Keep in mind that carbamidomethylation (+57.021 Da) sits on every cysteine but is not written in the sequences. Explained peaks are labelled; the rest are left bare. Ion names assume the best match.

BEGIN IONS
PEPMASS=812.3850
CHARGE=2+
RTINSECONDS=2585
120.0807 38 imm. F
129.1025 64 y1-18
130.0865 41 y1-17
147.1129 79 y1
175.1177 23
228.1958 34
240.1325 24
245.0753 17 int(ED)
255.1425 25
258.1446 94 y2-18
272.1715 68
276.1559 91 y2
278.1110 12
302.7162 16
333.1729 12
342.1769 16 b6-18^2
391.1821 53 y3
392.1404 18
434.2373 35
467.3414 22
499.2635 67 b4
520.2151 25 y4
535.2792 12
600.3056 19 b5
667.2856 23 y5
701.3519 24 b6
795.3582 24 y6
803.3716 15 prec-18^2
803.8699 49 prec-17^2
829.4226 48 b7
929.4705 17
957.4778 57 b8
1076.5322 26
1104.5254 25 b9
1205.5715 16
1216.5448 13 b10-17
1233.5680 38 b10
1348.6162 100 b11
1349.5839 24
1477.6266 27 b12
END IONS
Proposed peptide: RLNDTTQQFEDEK
Estimated probability: 0.99
Formula: C67H106N20O27
Theoretical neutral mass: 1622.7536 Da
Explained intensity: 73%
Bond coverage: 9 of 12
Neutral mass: 1622.755 Da
Stretches of unproven order: R1-D4

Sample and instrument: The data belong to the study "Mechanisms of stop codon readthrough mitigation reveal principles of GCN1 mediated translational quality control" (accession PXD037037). Species in the dataset: Caenorhabditis elegans and Homo sapiens. Digestion of the proteins employed trypsin. Acquisition: HCD on Q Exactive HF.